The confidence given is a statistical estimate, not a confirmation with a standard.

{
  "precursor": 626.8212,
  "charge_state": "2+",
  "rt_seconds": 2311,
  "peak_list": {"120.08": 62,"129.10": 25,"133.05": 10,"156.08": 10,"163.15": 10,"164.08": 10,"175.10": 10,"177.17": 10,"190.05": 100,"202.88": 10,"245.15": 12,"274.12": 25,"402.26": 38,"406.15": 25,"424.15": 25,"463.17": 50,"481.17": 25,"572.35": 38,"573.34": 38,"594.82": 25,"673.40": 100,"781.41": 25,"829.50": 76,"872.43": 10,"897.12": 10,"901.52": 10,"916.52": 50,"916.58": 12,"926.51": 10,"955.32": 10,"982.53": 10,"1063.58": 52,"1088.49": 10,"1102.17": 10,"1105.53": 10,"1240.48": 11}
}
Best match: [+42.0106]-M[+15.9949]FSGVTGLLNR
Match probability: 65%
Next best: [+42.0106]-M[+15.9949]FSGVTGIINR (35%)
Mass alone cannot separate the I and L versions.
Ion assignments under the best match: 190.05 = b1+, 673.40 = y6+, 829.50 = y8+, 120.08 = immonium F, 1063.58 = y10+, 463.17 = b4-H2O+, 916.52 = y9+, 572.35 = y5+, 406.15 = b3-H2O+, 424.15 = b3+, 481.17 = b4+, 594.82 = precursor-CH4SO++

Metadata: Sample species: Cicer arietinum. The sample: material: seed; extract: TiO2 phosphopeptide enrichment. Proteins were subjected to digestion with trypsin. The mass spectrometer was TripleTOF 6600.